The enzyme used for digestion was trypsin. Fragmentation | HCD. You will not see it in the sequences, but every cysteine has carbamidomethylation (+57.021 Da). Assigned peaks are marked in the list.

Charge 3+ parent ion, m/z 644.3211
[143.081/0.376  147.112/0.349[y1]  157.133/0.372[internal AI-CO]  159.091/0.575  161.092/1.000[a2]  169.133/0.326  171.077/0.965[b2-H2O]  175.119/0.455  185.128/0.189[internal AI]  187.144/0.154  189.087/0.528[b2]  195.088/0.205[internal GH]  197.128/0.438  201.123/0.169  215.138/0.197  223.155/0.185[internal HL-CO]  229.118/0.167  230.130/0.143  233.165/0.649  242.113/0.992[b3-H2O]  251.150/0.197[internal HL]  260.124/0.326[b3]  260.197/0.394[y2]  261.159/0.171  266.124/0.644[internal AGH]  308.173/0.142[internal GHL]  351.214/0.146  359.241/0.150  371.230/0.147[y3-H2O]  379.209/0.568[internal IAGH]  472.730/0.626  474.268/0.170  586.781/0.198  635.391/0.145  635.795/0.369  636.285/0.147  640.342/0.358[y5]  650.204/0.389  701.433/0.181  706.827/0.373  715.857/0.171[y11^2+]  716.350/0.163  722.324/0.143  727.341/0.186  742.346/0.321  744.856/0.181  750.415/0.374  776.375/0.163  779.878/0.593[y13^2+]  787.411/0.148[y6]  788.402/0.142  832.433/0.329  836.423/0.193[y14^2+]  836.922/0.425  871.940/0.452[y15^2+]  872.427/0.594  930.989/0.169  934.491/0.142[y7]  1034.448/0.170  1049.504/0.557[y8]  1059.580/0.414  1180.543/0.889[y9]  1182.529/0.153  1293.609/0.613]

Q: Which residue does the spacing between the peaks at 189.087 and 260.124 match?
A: For a gap of 71.037, the match is alanine (A), with residue mass 71.037.

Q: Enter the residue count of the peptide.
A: Length: 17 residues.

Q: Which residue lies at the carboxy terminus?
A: K, that is, lysine.

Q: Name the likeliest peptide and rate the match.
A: TSAIAGHLMDFFNHEIK (99%)

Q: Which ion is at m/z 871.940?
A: That peak, m/z 871.940, is y15^2+: the last 15 residues (AIAGHLMDFFNHEIK), charge 2+.

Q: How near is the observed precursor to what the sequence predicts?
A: Calc. m/z 644.3208, error +0.4 ppm.